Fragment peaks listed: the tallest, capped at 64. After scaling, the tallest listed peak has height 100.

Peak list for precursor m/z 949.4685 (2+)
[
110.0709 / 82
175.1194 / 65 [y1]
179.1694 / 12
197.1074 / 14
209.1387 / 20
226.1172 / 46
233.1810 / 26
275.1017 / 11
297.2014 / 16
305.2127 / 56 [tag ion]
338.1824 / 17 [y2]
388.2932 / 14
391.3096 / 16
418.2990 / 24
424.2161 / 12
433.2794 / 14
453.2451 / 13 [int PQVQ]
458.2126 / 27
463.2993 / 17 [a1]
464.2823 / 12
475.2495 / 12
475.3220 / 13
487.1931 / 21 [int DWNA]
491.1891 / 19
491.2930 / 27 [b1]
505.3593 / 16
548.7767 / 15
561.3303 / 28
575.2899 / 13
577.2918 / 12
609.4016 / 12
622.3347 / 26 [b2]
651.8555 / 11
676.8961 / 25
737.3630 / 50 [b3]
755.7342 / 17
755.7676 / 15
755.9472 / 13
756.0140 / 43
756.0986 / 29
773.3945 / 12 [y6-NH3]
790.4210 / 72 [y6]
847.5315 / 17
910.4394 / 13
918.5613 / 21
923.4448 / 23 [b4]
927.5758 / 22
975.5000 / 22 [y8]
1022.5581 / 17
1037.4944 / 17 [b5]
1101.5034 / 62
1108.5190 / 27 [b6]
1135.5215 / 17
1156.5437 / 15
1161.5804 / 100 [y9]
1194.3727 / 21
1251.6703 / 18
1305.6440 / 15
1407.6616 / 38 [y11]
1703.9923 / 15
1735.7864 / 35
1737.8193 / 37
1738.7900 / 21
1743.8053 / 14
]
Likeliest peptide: (tmtpro)-WMDWNAPQVQYR 99%
PTMs: a TMTpro tag on the N-terminus
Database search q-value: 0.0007
Species: Homo sapiens

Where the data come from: In terms of species, the sample is from Homo sapiens. Sample conditions: run type: fraction series; material: spinal cord tissue; extract: high-pH reversed-phase peptide fraction; fraction: 06. Digestion protease: trypsin. These are HCD spectra acquired on Orbitrap Astral.